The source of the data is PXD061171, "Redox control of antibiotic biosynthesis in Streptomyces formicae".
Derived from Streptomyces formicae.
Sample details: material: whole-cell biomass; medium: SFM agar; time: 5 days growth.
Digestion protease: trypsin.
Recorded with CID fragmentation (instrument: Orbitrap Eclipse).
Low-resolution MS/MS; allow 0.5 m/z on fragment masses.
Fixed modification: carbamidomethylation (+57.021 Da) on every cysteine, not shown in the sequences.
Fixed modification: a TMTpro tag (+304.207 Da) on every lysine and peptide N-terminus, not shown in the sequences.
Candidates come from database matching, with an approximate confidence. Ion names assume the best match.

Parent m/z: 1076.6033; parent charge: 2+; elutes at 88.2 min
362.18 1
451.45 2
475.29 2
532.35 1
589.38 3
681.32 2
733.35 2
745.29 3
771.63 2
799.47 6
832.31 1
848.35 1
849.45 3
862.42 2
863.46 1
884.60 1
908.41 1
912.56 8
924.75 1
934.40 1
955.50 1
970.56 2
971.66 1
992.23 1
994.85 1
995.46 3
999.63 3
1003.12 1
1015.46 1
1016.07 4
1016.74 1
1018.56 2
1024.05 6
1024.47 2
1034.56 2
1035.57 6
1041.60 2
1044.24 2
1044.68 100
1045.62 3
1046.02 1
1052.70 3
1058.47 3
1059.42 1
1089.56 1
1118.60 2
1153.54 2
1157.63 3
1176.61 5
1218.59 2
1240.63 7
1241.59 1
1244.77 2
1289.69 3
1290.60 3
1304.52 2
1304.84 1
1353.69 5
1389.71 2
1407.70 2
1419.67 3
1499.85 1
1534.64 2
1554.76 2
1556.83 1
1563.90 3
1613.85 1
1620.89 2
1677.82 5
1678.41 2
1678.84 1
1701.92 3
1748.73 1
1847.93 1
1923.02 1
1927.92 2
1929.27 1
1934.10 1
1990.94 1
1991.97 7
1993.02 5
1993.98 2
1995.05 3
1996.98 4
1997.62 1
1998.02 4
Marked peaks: 912.56 is b7, 1240.63 is y8, 799.47 is b6, 1353.69 is y9, 1677.82 is y13, 1157.63 is b10, 1701.92 is b14, 995.46 is y5, 1052.70 is b9-H2O, 1563.90 is y11, 589.38 is b4, 745.29 is y3, 999.63 is b8, 1554.76 is b13, 1153.54 is y7, 475.29 is b2, 1241.59 is y8 13C
Putative peptide: GIGGPILSASSYFM[Oxidation]K (very high)
Formula: C86[13C]14H160N18[15N]4O27S
Precursor mass error: +1.2 ppm
Intensity explained: 21%
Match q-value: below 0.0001
Precursor neutral mass: 2151.192 Da
Order taken from the database: G1-I2, P5-I6, A9-S10, S11-Y12